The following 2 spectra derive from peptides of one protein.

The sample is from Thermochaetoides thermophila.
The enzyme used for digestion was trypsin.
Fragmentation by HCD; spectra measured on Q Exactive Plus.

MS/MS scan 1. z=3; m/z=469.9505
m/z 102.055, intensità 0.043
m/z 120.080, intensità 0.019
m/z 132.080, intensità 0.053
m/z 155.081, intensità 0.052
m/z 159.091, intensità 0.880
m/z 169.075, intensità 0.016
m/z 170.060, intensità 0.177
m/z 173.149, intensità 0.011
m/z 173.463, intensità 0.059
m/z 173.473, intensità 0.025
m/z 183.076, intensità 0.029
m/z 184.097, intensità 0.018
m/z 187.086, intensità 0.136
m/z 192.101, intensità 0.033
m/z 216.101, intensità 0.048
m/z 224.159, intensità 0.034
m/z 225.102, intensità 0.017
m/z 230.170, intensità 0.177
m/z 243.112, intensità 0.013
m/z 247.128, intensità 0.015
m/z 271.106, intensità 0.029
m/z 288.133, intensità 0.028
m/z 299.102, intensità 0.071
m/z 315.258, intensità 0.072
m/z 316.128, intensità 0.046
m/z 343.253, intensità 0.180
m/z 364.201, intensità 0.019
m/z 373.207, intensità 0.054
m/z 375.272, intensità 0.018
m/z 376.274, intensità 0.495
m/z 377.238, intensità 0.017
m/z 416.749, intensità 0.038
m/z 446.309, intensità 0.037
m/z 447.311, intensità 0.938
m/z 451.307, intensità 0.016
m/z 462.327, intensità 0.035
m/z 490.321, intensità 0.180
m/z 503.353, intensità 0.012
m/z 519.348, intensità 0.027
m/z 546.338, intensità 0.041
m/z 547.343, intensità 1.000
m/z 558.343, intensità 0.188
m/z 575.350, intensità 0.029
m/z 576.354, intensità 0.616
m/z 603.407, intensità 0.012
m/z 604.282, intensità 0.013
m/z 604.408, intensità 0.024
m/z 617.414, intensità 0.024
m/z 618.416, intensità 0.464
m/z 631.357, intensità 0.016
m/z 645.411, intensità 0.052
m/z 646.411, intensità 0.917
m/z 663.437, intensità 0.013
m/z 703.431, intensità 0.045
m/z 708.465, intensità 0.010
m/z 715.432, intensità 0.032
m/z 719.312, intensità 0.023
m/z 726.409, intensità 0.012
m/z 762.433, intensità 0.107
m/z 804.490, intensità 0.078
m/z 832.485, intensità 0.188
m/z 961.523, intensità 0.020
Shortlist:
1. (tmt)-LFGVWEAK(tmt) (0.99)
Assigned peaks: 547.343 is b3 | 447.311 is y2 | 646.411 is b4 | 159.091 is imm W | 576.354 is y3 | 376.274 is y1 | 618.416 is a4 | 558.343 is y3-H2O | 832.485 is b5 | 490.321 is b2 | 343.253 is b1 | 230.170 is cleaved tag | 762.433 is y4 | 804.490 is a5 | 315.258 is a1 | 373.207 is y4-NH3^2+ | 316.128 is internal WE | 102.055 is imm E | 462.327 is a2 | 224.159 is y2^2+ | 288.133 is internal WE-CO | 519.348 is a3 | 961.523 is b6 | 120.080 is imm F

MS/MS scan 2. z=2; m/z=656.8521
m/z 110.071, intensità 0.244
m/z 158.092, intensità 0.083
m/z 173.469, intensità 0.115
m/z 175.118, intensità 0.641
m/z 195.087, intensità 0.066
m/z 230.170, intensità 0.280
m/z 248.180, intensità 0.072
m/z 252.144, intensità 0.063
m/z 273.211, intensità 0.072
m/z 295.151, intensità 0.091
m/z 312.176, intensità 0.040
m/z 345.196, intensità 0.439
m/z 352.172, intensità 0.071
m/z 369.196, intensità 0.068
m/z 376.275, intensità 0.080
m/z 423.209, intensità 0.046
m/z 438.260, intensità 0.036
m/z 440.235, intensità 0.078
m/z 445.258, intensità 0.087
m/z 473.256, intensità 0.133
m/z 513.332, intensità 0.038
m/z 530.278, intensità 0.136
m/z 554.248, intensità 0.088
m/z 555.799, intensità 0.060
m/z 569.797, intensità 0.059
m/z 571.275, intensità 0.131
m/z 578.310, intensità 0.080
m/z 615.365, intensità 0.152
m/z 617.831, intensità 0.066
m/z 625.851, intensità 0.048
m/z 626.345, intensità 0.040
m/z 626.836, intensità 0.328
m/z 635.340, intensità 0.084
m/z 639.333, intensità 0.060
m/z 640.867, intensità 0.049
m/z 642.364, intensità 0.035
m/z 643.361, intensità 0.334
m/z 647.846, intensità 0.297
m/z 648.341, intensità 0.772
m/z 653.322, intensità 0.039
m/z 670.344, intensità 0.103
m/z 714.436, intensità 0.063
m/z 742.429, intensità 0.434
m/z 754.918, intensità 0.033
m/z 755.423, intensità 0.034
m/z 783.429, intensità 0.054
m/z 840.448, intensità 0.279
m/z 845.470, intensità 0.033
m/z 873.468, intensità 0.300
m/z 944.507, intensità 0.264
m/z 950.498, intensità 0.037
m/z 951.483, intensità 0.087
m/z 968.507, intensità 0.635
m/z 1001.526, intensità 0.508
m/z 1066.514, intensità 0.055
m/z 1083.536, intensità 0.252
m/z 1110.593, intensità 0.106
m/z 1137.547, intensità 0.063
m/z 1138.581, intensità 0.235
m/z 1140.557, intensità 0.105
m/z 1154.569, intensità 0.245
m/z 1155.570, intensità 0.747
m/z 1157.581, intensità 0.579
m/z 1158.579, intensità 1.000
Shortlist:
1. (tmt)-DQGLVMAGHR (0.99)
Assigned peaks: 648.341 is precursor-NH3^2+ | 175.118 is y1 | 968.507 is y9 | 1001.526 is b8 | 345.196 is b1 | 742.429 is b5 | 643.361 is b4 | 873.468 is b6 | 647.846 is precursor-H2O^2+ | 230.170 is cleaved tag | 840.448 is y8 | 944.507 is b7 | 110.071 is imm H | 1138.581 is b9 | 615.365 is a4 | 530.278 is b3 | 473.256 is b2 | 571.275 is y5 | 1110.593 is a9 | 670.344 is y6 | 295.151 is y2-NH3 | 554.248 is y5-NH3 | 951.483 is y9-NH3 | 445.258 is a2 | 158.092 is y1-NH3 | 440.235 is y4 | 352.172 is y3-NH3 | 369.196 is y3 | 195.087 is internal GH | 714.436 is a5 | 569.797 is b9^2+ | 783.429 is y7 | 423.209 is y4-NH3 | 312.176 is y2 | 653.322 is y6-NH3 | 845.470 is a6

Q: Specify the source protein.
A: Translocon Sec61/SecY plug domain-containing protein (CTHT_0069570, G0SHC8, Chaetomium thermophilum).

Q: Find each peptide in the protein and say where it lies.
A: LFGVWEAK (322-329), DQGLVMAGHR (396-405).

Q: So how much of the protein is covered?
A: The covered part amounts to 18 of 476 residues (4%).